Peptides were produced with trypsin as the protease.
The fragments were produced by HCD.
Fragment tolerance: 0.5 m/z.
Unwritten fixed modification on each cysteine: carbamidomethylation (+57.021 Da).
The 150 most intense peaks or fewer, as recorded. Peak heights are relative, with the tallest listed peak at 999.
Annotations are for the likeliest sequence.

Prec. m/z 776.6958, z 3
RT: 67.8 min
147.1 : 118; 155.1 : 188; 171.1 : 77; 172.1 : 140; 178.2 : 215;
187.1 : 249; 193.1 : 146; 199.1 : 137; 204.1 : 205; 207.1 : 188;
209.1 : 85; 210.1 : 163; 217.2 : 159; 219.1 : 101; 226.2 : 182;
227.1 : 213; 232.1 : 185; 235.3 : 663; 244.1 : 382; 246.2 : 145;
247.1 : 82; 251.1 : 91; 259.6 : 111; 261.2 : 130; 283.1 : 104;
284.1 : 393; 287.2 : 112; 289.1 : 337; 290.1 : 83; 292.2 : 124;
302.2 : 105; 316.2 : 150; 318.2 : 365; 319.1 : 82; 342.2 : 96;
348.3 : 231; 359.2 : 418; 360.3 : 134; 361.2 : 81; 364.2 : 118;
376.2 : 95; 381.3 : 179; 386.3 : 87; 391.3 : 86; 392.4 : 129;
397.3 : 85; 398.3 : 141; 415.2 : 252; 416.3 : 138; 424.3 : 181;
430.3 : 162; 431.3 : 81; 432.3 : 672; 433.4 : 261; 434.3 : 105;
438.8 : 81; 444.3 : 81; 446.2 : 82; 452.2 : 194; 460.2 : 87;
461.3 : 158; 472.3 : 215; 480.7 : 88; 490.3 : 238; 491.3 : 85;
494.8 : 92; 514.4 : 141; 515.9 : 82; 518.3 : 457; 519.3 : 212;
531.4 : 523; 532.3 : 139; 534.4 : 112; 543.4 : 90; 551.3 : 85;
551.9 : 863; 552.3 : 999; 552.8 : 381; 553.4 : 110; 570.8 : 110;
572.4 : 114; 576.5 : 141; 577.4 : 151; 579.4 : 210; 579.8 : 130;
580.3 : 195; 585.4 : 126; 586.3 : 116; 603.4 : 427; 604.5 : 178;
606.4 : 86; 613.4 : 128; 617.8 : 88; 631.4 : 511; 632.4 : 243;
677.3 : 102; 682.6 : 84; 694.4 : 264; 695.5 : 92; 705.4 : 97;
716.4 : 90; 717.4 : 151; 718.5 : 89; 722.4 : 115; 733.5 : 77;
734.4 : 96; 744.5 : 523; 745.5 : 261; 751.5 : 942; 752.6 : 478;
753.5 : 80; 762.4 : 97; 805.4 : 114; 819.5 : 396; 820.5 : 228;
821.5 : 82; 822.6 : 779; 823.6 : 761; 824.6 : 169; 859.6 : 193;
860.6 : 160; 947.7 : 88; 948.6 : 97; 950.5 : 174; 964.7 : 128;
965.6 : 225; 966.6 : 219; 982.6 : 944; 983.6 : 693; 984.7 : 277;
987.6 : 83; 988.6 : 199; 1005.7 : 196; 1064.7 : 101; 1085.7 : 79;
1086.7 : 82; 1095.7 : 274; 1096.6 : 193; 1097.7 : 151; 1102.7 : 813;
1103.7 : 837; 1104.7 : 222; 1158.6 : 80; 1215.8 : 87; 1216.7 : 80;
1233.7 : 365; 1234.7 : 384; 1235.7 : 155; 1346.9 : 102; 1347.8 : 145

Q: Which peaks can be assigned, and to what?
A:
y(2) +NK 261.2
y(3) +G 318.2
y(4) +N 432.3
y(5) +V 531.4
y(6) +Y 694.4
y(7) +G 751.5
y(8) +A 822.6
y(9) +C 982.6
y(10) +L 1095.7
b(3) +PGE 284.1
b(4) +P 381.3
b(5) +H 518.3
b(6) +L 631.4
b(7) +I 744.5
b(8) +D 859.6
b(8)²⁺ 430.3
b(9) +Q 987.6
b(10) +D 1102.7
b(10)²⁺ 551.9
b(11) +M 1233.7
y(5)-NH3 514.4
y(7)-H2O 733.5
y(7)-NH3 734.4
b(6)-H2O 613.4
b(10)-NH3 1085.7
y(4) iso1 433.4
b(5) iso1 519.3
y(5) iso1 532.3
b(6) iso1 632.4
y(6) iso1 695.5
b(7) iso1 745.5
y(7) iso1 752.6
y(9) iso1 983.6
y(10) iso1 1096.6

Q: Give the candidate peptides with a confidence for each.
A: PGEPHLIDQDMLCAGYVNGNK
ID confidence: confident, 99%
Could also be: -

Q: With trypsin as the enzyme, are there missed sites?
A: It has none.

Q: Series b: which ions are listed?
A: b3, b4, b5, b6, b7, b8, b9, b10 and b11.

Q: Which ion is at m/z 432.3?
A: It is y(4) at m/z 432.3: the last 4 residues (NGNK), charge 1+.